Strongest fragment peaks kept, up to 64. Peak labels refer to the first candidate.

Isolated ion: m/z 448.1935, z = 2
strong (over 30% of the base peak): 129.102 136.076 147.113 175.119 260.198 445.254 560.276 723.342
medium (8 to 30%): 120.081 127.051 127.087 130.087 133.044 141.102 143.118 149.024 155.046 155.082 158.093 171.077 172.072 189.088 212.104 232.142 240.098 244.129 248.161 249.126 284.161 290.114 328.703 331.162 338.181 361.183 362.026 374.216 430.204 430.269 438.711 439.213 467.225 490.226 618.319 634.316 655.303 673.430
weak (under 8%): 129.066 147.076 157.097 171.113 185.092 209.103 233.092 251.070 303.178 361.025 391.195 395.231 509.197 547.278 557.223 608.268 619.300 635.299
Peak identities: 175.119 is y1; 338.181 is y2; 467.225 is y3; 655.303 is y5; 158.093 is y1-NH3; 136.076 is imm Y
Best hit: [Gln->pyro-Glu]-QESTEYR, high, 98%
Modifications: cyclisation to pyroglutamate on the N-terminus; Chemical formula: C37H54N10O16; Mass error: +0.6 ppm; Backbone bonds with an ion: 4 of 6; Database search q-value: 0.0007; Protein match: Vimentin (VIM, P08670); Measured neutral mass: 894.372 Da

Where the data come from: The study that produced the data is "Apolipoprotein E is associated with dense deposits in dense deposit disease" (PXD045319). Species sampled: Homo sapiens. Sample conditions: material: laser-microdissected glomeruli (FFPE kidney biopsy). The proteins had been digested by trypsin.